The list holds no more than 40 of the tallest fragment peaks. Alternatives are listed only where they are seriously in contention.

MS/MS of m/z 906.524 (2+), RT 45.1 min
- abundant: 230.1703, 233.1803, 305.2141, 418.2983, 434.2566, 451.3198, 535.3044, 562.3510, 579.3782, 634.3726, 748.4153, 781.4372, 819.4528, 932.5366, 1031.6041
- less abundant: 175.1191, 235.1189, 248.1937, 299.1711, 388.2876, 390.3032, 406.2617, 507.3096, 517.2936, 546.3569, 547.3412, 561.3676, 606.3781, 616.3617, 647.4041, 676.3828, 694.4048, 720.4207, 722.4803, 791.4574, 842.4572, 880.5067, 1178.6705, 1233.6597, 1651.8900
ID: (+304.21)-ETVNALVSDQK(+304.21)
Confidence: 99%
Chemical formula: C66[13C]14H136N16[15N]4O26
Calculated monoisotopic mass: 1811.0286 Da
Matched intensity: 75%
Bond coverage: 10 of 10
From protein: Lysine-specific demethylase (Kdm3b, A0A8I5ZXX2)
Protein positions: 177-187
Taxon: Rattus norvegicus
Observed mass: 1811.033 Da
Peaks accounted for: 299.1711 is internal NAL | 305.2141 is intact tag | 406.2617 is a1 | 434.2566 is b1 | 451.3198 is y1 | 507.3096 is a2 | 517.2936 is b2-H2O | 535.3044 is b2 | 561.3676 is y2-H2O | 562.3510 is y2-NH3 | 579.3782 is y2 | 606.3781 is a3 | 616.3617 is b3-H2O | 634.3726 is b3 | 694.4048 is y3 | 720.4207 is a4 | 748.4153 is b4 | 781.4372 is y4 | 791.4574 is a5 | 819.4528 is b5 | 880.5067 is y5 | 932.5366 is b6 | 1031.6041 is b7 | 1178.6705 is y8 | 1233.6597 is b9

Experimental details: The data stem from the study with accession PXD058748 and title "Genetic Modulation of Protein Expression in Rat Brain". Sample from Rattus norvegicus. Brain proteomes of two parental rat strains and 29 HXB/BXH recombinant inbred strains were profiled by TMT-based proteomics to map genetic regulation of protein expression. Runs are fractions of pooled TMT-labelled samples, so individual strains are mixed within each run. Enzyme used for proteolysis: trypsin. Acquisition details: instrument Orbitrap Fusion, fragmentation HCD.